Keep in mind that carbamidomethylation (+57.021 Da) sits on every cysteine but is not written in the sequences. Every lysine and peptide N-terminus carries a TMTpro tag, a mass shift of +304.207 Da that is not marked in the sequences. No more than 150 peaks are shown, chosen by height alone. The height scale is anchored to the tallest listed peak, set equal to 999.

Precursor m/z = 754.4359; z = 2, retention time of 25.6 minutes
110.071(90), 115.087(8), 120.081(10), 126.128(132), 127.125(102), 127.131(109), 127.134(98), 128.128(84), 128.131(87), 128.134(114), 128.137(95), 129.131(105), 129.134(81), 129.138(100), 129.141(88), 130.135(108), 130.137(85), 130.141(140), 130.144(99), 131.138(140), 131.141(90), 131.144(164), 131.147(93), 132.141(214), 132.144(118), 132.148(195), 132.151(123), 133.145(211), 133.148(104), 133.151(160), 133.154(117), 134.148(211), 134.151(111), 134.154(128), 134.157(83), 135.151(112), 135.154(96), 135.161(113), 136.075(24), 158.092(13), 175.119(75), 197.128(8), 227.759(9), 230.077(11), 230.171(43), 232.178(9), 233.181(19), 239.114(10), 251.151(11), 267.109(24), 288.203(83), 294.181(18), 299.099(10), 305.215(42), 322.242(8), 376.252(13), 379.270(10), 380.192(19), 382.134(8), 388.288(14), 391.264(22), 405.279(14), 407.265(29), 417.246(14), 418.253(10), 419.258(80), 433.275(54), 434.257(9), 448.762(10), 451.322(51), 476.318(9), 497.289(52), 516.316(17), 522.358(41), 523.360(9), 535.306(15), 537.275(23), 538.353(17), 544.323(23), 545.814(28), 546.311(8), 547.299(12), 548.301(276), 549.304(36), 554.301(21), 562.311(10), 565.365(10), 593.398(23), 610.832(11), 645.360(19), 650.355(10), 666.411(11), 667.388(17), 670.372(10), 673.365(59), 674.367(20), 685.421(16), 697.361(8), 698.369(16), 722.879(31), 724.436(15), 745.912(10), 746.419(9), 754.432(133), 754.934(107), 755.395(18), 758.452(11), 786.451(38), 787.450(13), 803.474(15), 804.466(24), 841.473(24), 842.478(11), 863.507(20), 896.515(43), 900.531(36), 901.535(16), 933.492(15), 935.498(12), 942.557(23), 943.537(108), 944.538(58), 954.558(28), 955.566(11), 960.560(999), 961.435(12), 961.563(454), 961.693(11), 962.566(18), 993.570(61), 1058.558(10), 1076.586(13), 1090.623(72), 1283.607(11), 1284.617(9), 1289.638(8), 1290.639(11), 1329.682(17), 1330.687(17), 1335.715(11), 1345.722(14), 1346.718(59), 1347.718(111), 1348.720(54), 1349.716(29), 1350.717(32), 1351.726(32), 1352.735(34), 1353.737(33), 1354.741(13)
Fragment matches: y1 at 175.119, y2 at 288.203, y3 at 417.246, y4 at 554.301, y5 at 667.388, y7 at 863.507, y8 at 960.560, b1 at 433.275, b2 at 548.301, b5 at 841.473, b6 at 954.558, b8²⁺ at 610.832, y1-NH3 at 158.092, y4-NH3 at 537.275, y8-H2O at 942.557, y8-NH3 at 943.537, y9-NH3 at 1058.558, a1 at 405.279, prec-NH3²⁺ at 745.912, prec²⁺ at 754.432, PV internal at 197.128, HE-CO internal at 239.114, IH internal at 251.151, HE internal at 267.109, PPV internal at 294.181, IHE internal at 380.192, PPVI internal at 407.265, PPVIH internal at 544.323, PPVIHE internal at 673.365, immonium H at 110.071, cleaved tag at 305.215, tag reporter at 126.128, tag reporter at 127.125, tag reporter at 127.131, tag reporter at 127.134, tag reporter at 128.128, tag reporter at 128.131, tag reporter at 128.134, tag reporter at 128.137, tag reporter at 129.131, tag reporter at 129.134, tag reporter at 129.138, tag reporter at 129.141, tag reporter at 130.135, tag reporter at 130.137, tag reporter at 130.141, tag reporter at 130.144, tag reporter at 131.138, tag reporter at 131.141, tag reporter at 131.144, tag reporter at 131.147, tag reporter at 132.141, tag reporter at 132.144, tag reporter at 132.148, tag reporter at 132.151, tag reporter at 133.145, tag reporter at 133.148, tag reporter at 133.151, tag reporter at 133.154, tag reporter at 134.148, tag reporter at 134.151, tag reporter at 134.154, tag reporter at 134.157, tag reporter at 135.151, tag reporter at 135.154, tag reporter at 135.161, b2+i at 549.304, PPVIHE internal+i at 674.367, prec-NH3²⁺+i at 746.419, prec²⁺+i at 754.934, b5+i at 842.478, y8-NH3+i at 944.538, b6+i at 955.566, y8+i at 961.563, y8+2i at 962.566
Match: QDPPVIHELR
Confidence: 90%
Molecular formula: C61[13C]7H111N17[15N]2O19 | Monoisotopic mass: 1506.8479 Da | Precursor mass error: +6.2 ppm | Cleavages seen: 8 of 9 | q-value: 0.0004 | Protein's organism: Homo sapiens | Neutral mass: 1506.857 Da | Residues whose order the peaks leave open: P4-V5

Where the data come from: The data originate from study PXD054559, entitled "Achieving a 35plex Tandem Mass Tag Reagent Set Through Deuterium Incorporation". Sample species: Homo sapiens. Sample details: material: cells. The proteins had been digested by trypsin. Fragment ions were generated by HCD.